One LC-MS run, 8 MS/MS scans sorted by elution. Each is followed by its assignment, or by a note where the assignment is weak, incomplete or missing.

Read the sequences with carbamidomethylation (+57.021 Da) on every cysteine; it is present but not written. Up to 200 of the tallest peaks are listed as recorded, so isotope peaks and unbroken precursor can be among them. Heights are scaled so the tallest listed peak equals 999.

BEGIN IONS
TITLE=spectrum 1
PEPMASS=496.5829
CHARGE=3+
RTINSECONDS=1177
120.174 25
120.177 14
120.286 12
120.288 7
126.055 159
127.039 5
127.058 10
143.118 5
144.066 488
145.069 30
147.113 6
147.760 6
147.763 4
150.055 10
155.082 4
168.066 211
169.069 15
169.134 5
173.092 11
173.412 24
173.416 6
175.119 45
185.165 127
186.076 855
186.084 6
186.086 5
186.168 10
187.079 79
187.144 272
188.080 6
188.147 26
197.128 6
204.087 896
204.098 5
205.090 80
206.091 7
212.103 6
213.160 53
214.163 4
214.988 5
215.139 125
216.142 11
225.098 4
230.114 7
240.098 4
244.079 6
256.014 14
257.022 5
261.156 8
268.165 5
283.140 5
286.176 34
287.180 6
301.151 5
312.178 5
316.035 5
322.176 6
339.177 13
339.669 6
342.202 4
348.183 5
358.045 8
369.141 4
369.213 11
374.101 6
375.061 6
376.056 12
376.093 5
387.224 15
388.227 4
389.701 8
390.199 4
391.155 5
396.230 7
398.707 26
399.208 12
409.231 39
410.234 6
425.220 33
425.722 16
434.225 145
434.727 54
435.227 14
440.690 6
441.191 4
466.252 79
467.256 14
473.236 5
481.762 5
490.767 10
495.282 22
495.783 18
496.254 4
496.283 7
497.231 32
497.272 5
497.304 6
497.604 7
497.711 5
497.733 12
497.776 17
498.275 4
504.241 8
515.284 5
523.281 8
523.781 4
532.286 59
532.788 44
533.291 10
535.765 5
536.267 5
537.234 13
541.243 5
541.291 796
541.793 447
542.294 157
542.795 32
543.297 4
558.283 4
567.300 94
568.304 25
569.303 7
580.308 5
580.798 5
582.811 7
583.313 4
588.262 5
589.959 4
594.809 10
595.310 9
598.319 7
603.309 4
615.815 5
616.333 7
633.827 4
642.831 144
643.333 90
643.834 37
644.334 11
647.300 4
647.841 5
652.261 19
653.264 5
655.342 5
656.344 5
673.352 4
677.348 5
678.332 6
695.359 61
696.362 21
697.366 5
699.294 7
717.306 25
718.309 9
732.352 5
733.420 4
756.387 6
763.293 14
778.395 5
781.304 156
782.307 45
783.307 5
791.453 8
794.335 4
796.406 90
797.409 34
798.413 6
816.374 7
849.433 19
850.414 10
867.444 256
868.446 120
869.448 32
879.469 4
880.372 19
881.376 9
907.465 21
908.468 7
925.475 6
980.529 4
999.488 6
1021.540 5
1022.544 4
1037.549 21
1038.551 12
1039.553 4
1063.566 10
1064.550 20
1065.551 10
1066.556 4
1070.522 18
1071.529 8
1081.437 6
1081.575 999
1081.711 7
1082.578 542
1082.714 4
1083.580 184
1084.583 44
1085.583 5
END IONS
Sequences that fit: no confident match

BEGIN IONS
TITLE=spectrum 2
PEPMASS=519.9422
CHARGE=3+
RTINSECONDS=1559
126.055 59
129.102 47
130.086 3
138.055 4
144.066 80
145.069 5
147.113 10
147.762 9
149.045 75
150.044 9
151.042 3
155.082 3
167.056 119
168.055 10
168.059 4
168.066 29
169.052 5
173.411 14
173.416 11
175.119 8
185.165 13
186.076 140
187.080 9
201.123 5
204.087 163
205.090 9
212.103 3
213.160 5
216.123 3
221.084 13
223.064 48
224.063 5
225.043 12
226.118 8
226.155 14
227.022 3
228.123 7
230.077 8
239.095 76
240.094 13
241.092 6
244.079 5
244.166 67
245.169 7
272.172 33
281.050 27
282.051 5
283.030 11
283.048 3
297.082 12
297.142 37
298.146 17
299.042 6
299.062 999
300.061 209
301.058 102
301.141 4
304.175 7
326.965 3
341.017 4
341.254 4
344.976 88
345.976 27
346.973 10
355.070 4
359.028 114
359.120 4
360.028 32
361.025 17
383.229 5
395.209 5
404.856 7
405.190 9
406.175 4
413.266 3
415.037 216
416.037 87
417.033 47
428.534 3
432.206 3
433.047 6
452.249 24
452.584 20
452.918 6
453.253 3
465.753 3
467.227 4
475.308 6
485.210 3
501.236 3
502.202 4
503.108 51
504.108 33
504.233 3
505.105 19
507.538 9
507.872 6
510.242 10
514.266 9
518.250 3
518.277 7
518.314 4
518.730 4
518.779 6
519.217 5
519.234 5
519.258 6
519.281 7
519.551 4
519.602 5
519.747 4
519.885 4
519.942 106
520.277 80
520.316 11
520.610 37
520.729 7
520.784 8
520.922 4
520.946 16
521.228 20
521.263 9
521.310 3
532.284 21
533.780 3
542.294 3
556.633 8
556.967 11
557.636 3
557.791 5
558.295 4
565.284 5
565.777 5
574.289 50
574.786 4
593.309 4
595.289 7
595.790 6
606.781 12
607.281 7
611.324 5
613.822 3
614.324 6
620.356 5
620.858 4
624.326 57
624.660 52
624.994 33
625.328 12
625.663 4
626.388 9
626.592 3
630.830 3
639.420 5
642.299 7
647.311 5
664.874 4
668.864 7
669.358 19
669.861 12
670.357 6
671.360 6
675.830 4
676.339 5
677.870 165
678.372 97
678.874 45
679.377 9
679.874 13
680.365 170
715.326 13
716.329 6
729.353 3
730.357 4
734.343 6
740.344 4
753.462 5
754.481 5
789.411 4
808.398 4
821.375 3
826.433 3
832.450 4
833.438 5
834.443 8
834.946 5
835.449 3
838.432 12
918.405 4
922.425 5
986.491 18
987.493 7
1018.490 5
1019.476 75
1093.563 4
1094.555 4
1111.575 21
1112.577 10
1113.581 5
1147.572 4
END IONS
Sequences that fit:
1. LPSLKHQS[+203.0794]N[+203.0794]K - 30%
Matched peaks: 147.113 -> y1, 1019.476 -> y5, 510.242 -> y5(2+), 1147.572 -> y6, 574.289 -> y6(2+), 630.830 -> y7(2+), 129.102 -> y1-18, 130.086 -> y1-17, 501.236 -> y5-18(2+), 565.284 -> y6-18(2+), 565.777 -> y6-17(2+), 514.266 -> precursor-17(3+), 519.942 -> precursor(3+), 520.277 -> precursor(3+) isotope, 520.610 -> precursor(3+) 2nd isotope, 574.786 -> y6(2+) isotope

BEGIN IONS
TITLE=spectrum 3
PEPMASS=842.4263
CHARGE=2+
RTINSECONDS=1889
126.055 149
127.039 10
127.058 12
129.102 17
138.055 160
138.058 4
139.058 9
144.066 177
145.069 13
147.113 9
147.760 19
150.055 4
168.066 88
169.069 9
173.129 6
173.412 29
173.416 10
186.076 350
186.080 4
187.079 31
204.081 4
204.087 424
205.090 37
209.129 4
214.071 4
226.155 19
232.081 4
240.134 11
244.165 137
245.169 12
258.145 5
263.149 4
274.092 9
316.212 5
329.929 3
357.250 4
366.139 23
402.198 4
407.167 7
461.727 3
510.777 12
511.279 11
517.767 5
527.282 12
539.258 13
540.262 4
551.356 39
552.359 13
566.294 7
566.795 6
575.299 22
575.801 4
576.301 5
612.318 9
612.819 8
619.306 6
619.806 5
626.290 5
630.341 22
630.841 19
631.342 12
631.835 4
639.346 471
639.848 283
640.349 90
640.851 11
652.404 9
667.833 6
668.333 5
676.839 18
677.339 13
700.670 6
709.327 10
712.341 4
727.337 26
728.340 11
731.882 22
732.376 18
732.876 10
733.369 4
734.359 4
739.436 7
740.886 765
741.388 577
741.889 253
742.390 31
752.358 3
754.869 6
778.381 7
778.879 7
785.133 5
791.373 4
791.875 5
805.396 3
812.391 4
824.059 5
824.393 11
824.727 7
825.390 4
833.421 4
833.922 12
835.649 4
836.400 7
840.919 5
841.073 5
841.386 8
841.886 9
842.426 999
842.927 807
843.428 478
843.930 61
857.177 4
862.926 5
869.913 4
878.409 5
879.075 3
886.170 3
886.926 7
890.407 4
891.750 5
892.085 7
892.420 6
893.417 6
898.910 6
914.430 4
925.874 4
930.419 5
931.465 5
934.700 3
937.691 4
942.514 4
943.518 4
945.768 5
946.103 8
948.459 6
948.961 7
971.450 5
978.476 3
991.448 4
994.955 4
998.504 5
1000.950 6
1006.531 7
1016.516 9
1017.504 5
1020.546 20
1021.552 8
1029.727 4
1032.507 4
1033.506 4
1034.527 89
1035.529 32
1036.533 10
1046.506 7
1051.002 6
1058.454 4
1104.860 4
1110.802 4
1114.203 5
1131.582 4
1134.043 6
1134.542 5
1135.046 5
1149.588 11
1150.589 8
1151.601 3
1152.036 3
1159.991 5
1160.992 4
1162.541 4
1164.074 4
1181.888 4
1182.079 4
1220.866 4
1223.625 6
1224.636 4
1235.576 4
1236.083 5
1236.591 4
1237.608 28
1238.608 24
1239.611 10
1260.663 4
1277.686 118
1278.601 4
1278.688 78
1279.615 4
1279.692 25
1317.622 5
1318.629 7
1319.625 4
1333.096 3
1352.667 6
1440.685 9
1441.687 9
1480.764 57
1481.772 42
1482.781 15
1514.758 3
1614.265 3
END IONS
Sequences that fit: unassigned

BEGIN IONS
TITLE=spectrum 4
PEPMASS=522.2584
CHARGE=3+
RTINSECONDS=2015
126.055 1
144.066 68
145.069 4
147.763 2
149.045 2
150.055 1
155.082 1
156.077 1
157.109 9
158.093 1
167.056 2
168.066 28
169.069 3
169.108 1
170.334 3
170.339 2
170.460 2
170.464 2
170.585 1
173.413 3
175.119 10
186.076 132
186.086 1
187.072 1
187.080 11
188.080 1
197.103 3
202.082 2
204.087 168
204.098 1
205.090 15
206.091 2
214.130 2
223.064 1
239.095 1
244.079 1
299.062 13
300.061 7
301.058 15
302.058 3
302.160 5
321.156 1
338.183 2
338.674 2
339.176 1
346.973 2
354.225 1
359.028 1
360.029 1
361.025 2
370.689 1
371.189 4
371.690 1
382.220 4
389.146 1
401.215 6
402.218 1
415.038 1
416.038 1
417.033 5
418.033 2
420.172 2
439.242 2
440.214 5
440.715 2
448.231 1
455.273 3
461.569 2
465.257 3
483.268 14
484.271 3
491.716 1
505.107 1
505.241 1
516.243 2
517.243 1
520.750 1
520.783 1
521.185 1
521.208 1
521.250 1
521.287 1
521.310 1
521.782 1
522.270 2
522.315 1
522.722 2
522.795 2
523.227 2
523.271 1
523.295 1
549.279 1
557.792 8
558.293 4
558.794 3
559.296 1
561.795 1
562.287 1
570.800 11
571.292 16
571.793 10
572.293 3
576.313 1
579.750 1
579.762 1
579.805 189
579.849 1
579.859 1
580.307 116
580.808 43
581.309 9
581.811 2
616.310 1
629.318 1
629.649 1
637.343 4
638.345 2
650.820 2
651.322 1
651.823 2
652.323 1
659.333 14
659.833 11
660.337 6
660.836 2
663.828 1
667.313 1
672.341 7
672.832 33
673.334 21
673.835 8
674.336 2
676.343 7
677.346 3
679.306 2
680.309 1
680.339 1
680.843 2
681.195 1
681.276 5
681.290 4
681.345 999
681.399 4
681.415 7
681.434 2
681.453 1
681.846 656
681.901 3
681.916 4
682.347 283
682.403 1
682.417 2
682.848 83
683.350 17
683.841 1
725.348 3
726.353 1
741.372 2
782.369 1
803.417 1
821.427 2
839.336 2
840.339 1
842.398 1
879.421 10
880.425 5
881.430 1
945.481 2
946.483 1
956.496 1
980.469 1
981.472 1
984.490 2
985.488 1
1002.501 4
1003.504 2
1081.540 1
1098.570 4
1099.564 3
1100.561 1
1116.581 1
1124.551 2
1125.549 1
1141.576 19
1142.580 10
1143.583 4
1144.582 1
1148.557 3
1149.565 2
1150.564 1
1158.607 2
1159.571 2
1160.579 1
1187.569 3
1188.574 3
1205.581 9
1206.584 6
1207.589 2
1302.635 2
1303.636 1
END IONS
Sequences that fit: not identified

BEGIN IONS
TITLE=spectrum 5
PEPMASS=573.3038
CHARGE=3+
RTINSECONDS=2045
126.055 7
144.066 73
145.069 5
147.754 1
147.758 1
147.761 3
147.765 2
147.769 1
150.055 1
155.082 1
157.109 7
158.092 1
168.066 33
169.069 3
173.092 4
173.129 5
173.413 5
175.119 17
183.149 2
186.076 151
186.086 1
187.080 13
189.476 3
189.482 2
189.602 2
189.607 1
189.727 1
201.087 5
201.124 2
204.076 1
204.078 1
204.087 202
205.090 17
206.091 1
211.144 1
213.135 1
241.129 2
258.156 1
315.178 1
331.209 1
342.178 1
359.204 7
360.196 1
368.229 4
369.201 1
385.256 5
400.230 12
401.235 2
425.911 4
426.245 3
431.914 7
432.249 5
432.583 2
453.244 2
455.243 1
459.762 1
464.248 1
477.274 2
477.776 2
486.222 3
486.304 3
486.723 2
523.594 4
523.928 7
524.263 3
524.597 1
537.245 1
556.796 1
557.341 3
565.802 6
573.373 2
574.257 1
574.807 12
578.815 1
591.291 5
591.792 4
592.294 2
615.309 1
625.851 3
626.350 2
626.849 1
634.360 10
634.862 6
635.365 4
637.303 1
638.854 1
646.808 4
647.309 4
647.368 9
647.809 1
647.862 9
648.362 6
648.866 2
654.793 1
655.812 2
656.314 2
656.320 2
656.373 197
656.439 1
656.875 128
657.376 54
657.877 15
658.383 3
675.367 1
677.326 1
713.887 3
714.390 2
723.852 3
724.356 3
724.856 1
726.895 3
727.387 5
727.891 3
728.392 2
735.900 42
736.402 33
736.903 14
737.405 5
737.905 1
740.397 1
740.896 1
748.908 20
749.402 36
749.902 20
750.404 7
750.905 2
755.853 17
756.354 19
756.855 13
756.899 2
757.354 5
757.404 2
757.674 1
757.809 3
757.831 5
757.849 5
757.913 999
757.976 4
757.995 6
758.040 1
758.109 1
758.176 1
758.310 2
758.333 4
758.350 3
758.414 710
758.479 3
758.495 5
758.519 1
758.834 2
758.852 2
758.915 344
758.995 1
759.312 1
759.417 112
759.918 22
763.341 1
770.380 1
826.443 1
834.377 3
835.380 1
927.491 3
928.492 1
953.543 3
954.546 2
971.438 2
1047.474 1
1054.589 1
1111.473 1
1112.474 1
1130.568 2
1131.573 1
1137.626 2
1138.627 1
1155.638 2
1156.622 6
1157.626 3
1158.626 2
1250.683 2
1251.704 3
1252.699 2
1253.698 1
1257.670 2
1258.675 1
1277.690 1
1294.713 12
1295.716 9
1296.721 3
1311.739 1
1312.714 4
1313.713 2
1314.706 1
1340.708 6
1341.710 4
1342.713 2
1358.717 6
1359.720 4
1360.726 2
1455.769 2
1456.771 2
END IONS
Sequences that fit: unidentified

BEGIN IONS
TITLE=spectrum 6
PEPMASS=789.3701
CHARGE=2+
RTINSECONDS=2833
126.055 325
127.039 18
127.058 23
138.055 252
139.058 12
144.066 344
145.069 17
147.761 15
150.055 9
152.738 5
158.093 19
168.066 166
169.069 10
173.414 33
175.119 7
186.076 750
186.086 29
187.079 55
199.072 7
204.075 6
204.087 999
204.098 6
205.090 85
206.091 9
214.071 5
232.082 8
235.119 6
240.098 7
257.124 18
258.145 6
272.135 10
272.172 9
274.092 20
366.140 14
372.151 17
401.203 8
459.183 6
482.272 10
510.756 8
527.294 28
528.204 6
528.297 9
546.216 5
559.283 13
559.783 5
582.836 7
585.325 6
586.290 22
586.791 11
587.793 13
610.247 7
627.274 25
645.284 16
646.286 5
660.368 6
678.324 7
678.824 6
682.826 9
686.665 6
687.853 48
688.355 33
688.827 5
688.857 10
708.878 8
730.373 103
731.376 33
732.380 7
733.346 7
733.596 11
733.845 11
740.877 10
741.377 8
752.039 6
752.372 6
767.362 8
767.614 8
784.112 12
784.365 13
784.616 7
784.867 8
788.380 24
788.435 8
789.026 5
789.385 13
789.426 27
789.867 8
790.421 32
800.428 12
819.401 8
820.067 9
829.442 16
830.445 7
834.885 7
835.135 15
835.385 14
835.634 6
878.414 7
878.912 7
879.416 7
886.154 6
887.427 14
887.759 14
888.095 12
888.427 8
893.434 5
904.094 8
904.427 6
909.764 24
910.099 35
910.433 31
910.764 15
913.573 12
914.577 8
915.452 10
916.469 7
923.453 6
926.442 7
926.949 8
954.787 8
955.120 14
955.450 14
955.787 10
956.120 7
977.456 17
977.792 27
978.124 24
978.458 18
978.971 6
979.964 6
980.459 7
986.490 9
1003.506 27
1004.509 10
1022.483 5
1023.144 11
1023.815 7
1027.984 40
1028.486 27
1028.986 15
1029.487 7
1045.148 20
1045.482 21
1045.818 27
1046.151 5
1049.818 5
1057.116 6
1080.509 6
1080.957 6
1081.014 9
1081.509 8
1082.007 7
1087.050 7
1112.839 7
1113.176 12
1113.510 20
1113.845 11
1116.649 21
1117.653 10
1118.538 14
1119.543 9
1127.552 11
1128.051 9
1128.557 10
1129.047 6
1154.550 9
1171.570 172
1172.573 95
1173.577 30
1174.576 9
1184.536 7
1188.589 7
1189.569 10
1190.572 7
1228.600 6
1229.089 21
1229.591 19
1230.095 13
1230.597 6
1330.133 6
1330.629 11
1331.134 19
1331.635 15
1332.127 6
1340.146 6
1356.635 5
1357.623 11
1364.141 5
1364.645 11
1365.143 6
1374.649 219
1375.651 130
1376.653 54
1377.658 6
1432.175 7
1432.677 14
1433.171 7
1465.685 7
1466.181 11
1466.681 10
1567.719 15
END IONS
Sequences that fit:
1. NAADS[+203.0794]SVPS[+203.0794]APR - 20%
2. NAADSS[+203.0794]VPS[+203.0794]APR - 15%
3. N[+203.0794]AADSSVPS[+203.0794]APR - 5%
Localization is not certain.
Matched peaks for the first candidate: 175.119 -> y1, 272.172 -> y2, 730.373 -> y5, 829.442 -> y6, 916.469 -> y7, 186.086 -> b2, 257.124 -> b3, 372.151 -> b4, 1189.569 -> y8-17, 1374.649 -> y10-18, 240.098 -> b3-17, 158.093 -> a2, 731.376 -> y5 isotope, 732.380 -> y5 2nd isotope, 830.445 -> y6 isotope, 1190.572 -> y8-17 isotope, 1375.651 -> y10-18 isotope, 1376.653 -> y10-18 2nd isotope, 1377.658 -> y10-18 3rd isotope

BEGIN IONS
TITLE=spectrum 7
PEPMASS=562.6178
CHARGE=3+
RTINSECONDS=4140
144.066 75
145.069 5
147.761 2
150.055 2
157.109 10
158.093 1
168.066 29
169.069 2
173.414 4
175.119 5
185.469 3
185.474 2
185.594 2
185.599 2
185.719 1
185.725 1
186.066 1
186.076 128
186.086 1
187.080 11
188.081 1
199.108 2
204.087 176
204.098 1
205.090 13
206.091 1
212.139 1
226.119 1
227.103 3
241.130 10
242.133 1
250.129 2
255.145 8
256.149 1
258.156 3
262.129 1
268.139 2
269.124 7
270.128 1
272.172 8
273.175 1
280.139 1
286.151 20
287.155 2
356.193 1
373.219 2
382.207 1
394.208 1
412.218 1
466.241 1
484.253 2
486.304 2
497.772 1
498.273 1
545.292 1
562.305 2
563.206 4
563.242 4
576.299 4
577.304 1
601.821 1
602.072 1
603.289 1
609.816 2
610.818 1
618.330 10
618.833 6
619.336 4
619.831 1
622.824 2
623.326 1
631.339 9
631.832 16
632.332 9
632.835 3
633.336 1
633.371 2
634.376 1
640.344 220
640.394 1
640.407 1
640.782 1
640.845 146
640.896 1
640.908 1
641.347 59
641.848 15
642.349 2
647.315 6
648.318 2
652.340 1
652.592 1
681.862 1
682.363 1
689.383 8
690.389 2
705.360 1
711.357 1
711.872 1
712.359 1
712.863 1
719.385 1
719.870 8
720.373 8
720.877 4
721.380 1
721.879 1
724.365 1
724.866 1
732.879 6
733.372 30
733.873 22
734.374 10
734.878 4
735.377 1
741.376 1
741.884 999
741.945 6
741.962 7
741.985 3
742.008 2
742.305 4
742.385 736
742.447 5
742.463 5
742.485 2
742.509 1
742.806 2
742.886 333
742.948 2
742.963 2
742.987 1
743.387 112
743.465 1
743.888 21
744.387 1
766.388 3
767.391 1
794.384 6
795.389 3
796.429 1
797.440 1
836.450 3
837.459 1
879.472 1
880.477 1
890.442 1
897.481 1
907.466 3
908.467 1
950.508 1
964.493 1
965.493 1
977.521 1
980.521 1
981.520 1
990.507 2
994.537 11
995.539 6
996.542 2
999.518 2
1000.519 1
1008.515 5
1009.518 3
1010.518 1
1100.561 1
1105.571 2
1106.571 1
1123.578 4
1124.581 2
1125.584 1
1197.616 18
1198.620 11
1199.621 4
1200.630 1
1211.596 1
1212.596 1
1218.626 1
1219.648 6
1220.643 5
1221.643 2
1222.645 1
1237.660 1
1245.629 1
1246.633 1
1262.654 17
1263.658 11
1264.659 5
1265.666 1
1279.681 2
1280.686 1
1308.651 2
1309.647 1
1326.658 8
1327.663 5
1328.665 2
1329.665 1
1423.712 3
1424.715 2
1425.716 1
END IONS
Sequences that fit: unidentified

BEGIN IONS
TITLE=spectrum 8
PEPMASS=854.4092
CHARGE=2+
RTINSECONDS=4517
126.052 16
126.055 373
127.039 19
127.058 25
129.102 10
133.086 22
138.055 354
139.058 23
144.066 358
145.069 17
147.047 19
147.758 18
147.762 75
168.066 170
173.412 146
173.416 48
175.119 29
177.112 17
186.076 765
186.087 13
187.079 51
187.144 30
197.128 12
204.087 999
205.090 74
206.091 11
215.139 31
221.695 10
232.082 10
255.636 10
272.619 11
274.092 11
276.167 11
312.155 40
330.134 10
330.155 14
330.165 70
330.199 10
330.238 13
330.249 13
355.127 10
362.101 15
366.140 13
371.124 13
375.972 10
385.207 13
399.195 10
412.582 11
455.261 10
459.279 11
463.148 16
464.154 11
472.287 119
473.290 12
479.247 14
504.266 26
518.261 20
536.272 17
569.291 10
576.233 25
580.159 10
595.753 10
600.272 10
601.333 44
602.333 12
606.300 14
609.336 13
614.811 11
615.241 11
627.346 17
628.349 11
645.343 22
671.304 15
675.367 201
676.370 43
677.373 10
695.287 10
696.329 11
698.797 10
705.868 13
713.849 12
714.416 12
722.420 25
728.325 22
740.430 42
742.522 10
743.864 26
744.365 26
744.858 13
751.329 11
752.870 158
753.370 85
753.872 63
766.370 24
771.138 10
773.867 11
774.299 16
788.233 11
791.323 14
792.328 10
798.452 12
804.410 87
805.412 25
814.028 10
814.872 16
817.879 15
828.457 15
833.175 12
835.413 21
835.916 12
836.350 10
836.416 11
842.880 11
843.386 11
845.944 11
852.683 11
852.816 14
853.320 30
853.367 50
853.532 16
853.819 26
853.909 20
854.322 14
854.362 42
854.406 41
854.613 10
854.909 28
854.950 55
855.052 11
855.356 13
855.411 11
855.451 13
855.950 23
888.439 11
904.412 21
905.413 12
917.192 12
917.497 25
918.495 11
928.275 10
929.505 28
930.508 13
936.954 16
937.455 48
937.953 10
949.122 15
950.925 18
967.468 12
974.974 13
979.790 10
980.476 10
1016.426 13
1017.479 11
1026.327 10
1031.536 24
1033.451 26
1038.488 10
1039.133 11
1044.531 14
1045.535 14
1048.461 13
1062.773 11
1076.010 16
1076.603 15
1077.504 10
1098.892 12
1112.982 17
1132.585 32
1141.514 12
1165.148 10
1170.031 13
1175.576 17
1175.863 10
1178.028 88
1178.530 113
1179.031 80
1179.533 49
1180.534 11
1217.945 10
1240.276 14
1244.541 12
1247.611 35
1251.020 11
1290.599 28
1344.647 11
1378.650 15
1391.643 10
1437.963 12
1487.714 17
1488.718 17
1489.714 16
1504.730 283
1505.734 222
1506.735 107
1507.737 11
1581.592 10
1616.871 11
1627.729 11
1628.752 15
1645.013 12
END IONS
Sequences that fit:
1. ITDMDTNLEPVT[+203.0794]R - 40%
Matched peaks: 175.119 -> y1, 479.247 -> y2, 675.367 -> y4, 804.410 -> y5, 917.497 -> y6, 1031.536 -> y7, 1132.585 -> y8, 1247.611 -> y9, 1378.650 -> y10, 215.139 -> b2, 330.165 -> b3, 576.233 -> b5, 791.323 -> b7, 904.412 -> b8, 1033.451 -> b9, 197.128 -> b2-18, 312.155 -> b3-18, 774.299 -> b7-17, 1016.426 -> b9-17, 187.144 -> a2, 854.406 -> precursor(2+), 676.370 -> y4 isotope, 677.373 -> y4 2nd isotope, 792.328 -> b7 isotope, 805.412 -> y5 isotope, 854.909 -> precursor(2+) isotope, 905.413 -> b8 isotope, 918.495 -> y6 isotope

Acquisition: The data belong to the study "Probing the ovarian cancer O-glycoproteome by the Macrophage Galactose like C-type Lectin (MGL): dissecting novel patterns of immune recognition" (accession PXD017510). Taxon: Homo sapiens. The study probes the ovarian cancer O-glycoproteome for Tn-carrying glycopeptides that bind the dendritic cell lectin MGL, using lectin weak affinity chromatography with MGL or VVA on glycoengineered ovarian cancer cells (COSMC knockout SimpleCells) and tumor tissues. These runs are VVA-enriched glycopeptides from total cell lysate or secretome of two ovarian cancer cell lines. Protease used: trypsin. Setup: Orbitrap Fusion, HCD.